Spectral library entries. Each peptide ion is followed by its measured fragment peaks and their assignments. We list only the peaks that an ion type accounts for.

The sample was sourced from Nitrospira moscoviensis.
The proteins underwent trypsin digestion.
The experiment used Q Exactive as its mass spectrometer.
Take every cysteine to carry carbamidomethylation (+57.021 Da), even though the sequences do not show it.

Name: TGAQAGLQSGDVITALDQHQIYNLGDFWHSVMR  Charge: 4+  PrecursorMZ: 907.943
249.1588 800 IY-CO internal
257.1230 359 GAQ internal
260.0863 488 SGD internal
277.1539 232 IY internal
306.1579 276 y2
340.1603 254 b4-H2O
341.1451 363 b4-NH3
358.1703 649 b4
359.1525 336 SGDV internal
411.1988 236 b5-H2O
429.2063 288 b5
492.2584 724 y4
629.3177 891 y5
815.3921 357 y6
951.9558 242 y15^2
962.4623 687 y7
1007.4723 344 y16-NH3^2
1077.4915 230 y8
1130.0487 256 y18^2
1134.5088 999 y9
1165.5596 352 y19^2
1216.0775 733 y20^2
1247.5952 401 y10
1361.6373 500 y11
1451.6897 229 y25^2
1452.1930 552 y25^2 isotope
1524.7000 688 y12
1637.7802 464 y13
1765.8334 260 y14
Estimated probability: 99%

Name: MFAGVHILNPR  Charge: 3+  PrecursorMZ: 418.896
104.0528 988 imm. M
110.0711 999 imm. H
120.0804 811 imm. F
129.1018 173 GV-CO internal
157.0964 84 GV internal
158.0927 60 y1-NH3
175.1181 345 y1
191.1171 138 FA-CO internal
219.1113 135 FA internal
223.1543 234 HI-CO internal
237.1333 80 VH internal
251.1201 487 a2
251.1489 183 HI internal
255.1432 219 y2-NH3
272.1697 173 y2
276.1318 228 FAG internal
279.1155 50 b2
294.1548 96 GVH internal
322.1516 107 b6^2
365.1922 138 AGVH internal
369.1868 85 y3-NH3
375.2231 629 y6^2
386.2133 151 y3
424.7534 46 y7^2
453.2631 78 y8^2
478.2732 84 HILN internal
488.7860 151 y9^2
499.2960 801 y4
562.3193 91 y10^2
612.3801 709 y5
749.4374 476 y6
905.5279 113 y8
Estimated probability: 99%

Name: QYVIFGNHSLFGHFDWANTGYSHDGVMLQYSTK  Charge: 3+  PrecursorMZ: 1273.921
264.1330 680 a2
274.1178 303 b2-H2O
275.1017 147 b2-NH3
292.1283 765 b2
335.1916 461 y3
373.1868 388 b3-H2O
374.1688 340 b3-NH3
391.1963 999 b3
486.2697 148 b4-H2O
487.2585 201 b4-NH3
498.2543 547 y4
608.3041 112 y5-H2O
609.2825 144 y5-NH3
626.3106 291 y5
739.3969 273 y6
870.4329 390 y7
873.4108 268 b15-NH3^2
881.9144 86 b15^2
942.4393 176 b8-NH3
1026.5261 674 y9
1029.4742 178 y18^2
1058.9866 93 b18-NH3^2
1124.5347 118 y10-NH3
1141.5526 377 y10
1160.5271 92 y20^2
1262.5791 154 b22-H2O^2
1278.6025 196 y11
1289.6365 94 b11-NH3
1365.6421 248 y12
1387.6230 100 y24^2
1466.6564 96 b26-H2O^2
1483.6989 135 b13-NH3
1568.6995 85 y14-NH3
1585.7260 252 y14
1650.2500 99 y29-NH3^2
1686.7701 143 y15
1745.8090 128 b15-NH3
1800.8273 126 y16
1871.8458 113 y17
2057.9033 134 y18
Estimated probability: 99%